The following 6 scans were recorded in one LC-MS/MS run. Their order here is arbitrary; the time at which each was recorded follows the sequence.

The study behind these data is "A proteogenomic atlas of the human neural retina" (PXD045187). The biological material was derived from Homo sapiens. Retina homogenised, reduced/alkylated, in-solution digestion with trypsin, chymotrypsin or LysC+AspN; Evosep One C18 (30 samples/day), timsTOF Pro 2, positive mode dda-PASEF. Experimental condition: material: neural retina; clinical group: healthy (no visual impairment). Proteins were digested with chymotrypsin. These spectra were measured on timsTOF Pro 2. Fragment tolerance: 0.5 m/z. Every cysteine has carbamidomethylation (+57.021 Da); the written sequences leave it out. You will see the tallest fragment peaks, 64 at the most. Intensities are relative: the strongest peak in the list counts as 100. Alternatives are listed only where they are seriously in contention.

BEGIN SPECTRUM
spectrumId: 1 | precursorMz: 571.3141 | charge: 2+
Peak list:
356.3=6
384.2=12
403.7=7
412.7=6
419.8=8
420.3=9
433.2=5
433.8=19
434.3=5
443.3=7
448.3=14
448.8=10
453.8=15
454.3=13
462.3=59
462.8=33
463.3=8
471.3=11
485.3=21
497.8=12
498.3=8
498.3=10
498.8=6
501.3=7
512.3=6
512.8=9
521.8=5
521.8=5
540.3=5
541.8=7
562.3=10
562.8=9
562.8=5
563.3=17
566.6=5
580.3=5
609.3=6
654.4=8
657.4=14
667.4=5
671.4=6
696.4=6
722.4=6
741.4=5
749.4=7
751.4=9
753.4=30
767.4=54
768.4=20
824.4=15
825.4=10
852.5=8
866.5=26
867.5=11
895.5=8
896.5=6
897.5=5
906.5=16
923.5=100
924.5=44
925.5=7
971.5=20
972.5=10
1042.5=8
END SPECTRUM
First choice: VAGKEPANVGVT (confidence 99%)
Peak annotations: 356.3: b4, 384.2: b8++, 433.8: b9++, 462.3: b10++, 485.3: b5, 521.8: y11++, 562.3: p-H2O++, 657.4: y7, 749.4: b8-H2O, 767.4: b8, 866.5: b9, 867.5: b9 isotope, 895.5: a10, 906.5: b10-NH3, 923.5: b10, 924.5: b10 isotope, 971.5: y10, 972.5: y10 isotope, 1042.5: y11
Retention time: 12.8 min

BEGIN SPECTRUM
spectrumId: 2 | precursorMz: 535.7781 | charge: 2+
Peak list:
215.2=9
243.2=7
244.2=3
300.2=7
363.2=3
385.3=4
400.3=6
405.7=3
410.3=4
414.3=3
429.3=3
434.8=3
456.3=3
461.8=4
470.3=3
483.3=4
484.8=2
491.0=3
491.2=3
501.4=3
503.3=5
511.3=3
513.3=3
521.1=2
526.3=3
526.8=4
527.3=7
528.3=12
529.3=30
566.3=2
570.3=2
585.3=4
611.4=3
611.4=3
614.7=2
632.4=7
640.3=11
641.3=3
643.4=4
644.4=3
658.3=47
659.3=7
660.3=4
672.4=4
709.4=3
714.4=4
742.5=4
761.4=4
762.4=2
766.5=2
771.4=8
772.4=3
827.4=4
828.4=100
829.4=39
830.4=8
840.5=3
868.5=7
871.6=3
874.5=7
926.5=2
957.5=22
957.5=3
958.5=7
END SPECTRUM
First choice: LEGLEERPQ (confidence 99%)
Peak annotations: 215.2: a2, 243.2: b2, 244.2: y2, 300.2: b3, 385.3: a4, 400.3: y3, 511.3: y4-H2O, 529.3: y4, 640.3: y5-H2O, 658.3: y5, 659.3: y5 isotope, 771.4: y6, 772.4: y6 isotope, 827.4: b7, 828.4: y7, 829.4: y7 isotope, 957.5: y8
Retention time: 15.9 min

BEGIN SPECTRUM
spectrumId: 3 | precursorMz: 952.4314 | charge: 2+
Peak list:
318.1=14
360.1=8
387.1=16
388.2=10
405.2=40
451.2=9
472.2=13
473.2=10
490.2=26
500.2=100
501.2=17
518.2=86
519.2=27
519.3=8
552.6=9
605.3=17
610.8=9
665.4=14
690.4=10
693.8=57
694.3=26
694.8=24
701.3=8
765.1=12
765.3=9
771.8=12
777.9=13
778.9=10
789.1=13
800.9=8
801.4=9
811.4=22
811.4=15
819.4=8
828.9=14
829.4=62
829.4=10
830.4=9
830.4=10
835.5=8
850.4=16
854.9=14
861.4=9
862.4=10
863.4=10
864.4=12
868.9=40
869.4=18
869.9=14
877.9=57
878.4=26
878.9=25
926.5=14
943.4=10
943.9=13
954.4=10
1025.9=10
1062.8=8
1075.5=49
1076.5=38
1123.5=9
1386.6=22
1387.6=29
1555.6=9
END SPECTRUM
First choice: SDDSIPDVPQKQDETVM (confidence 99%)
Peak annotations: 318.1: b3, 387.1: b4-H2O, 405.2: b4, 490.2: a5, 500.2: b5-H2O, 501.2: b5-H2O isotope, 518.2: b5, 519.2: b5 isotope, 693.8: y12++, 777.9: b14++, 801.4: a8, 811.4: b8-H2O, 829.4: b8, 850.4: y7, 877.9: b16++, 926.5: b9, 943.4: p-H2O++, 1075.5: y9, 1076.5: y9 isotope, 1386.6: y12
Retention time: 24.0 min

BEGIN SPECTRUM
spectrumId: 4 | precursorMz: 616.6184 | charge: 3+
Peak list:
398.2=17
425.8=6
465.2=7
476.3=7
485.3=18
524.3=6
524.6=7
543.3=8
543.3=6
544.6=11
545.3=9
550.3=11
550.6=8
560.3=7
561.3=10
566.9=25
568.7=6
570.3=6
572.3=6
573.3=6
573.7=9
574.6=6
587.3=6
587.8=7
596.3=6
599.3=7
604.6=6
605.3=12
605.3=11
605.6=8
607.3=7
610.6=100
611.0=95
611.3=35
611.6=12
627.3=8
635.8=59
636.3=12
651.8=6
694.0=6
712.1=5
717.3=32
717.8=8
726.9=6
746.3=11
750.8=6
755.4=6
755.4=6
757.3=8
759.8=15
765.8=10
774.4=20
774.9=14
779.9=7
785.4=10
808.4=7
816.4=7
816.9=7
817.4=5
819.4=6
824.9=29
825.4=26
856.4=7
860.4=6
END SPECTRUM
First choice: QATNYGEDLTKNHDEL (confidence 99%)
Peak annotations: 398.2: b4-NH3, 485.3: y8++, 550.3: a5 or y14+++, 561.3: b5-NH3, 610.6: p-H2O+++, 611.3: b11++, 627.3: y5, 635.8: y11++, 717.3: y12++, 746.3: b7-H2O, 755.4: y6, 774.4: y13++, 785.4: b14-H2O++, 824.9: y14++, 856.4: y7
Retention time: 19.5 min

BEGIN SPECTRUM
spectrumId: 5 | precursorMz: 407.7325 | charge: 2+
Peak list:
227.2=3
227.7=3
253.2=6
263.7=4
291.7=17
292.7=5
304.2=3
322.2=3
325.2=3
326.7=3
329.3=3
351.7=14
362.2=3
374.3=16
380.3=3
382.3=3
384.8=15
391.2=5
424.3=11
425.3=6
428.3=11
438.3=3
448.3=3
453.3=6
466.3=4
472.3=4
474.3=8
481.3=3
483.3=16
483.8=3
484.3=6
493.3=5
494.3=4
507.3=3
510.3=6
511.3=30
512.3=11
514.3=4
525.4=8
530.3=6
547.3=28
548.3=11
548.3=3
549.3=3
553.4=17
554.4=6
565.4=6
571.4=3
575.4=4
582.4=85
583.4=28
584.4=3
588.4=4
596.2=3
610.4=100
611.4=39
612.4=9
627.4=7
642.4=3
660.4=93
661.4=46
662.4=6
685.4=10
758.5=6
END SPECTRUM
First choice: GPLRSVW (confidence 99%)
Peak annotations: 304.2: y2, 391.2: y3, 424.3: b4, 483.3: a5, 493.3: b5-H2O, 511.3: b5, 512.3: b5 isotope, 530.3: y4-NH3, 547.3: y4, 548.3: y4 isotope, 610.4: b6, 611.4: b6 isotope, 642.4: y5-H2O, 660.4: y5, 661.4: y5 isotope
Retention time: 24.2 min

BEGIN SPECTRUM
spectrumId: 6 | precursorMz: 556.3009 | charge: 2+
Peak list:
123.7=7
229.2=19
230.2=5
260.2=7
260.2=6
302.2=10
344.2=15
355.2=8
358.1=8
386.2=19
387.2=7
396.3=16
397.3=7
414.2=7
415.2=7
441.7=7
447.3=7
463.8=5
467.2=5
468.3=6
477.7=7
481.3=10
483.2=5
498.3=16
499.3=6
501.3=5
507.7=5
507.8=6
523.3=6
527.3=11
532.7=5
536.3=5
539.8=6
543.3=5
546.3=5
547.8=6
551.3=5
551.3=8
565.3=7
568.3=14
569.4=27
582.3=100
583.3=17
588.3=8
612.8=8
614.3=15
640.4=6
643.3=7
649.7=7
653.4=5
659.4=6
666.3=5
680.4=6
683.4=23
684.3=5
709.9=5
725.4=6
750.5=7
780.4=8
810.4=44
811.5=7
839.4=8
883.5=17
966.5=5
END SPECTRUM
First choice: SLTPVAQADPL (confidence 99%)
Peak annotations: 229.2: y2, 302.2: b3, 344.2: y3, 415.2: y4, 498.3: b5, 499.3: b5 isotope, 543.3: y5, 551.3: b6-H2O, 569.4: b6, 614.3: y6, 680.4: b7-NH3, 750.5: b8-H2O, 810.4: y8, 811.5: y8 isotope, 883.5: b9
Retention time: 30.3 min